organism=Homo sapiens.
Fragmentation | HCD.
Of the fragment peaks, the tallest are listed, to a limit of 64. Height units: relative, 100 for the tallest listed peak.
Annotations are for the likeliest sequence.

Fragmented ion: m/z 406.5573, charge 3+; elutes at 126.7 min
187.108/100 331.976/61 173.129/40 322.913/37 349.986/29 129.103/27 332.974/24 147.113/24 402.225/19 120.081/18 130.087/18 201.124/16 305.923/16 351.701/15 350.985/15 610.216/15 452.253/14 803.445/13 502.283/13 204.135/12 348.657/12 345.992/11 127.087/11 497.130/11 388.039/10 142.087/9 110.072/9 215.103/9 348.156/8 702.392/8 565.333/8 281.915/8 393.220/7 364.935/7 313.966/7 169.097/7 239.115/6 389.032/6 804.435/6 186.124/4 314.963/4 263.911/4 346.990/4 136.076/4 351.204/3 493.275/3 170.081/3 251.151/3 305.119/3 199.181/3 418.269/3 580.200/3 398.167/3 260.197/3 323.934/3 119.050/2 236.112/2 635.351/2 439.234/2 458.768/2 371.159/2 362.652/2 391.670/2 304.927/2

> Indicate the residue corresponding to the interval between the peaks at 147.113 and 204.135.
The step is 57.022; glycine (G) has residue mass 57.021 and matches it.

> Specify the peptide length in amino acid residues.
11 residues.

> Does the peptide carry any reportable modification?
No.

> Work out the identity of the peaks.
147.113 → y1
204.135 → y2
351.204 → y3
452.253 → y4
565.333 → y5
702.392 → y6
351.701 → y6++
803.445 → y7
402.225 → y7++
458.768 → y8++
502.283 → y9++
215.103 → b2
129.103 → y1-H2O
130.087 → y1-NH3
186.124 → y2-H2O
393.220 → y7-H2O++
493.275 → y9-H2O++
187.108 → a2
439.234 → internal-SLTH
110.072 → imm. H
120.081 → imm. F

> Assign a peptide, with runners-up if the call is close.
DVSLTHLTFGK 0.99

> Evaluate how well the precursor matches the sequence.
The calculated m/z is 406.5557, so the error is +4.0 ppm.

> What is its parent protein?
Prohibitin 1 (PHB1, P35232), residues 167 to 177.

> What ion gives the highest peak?
Identity of m/z 187.108: a2 - the first 2 residues (DV), charge 1+, minus CO.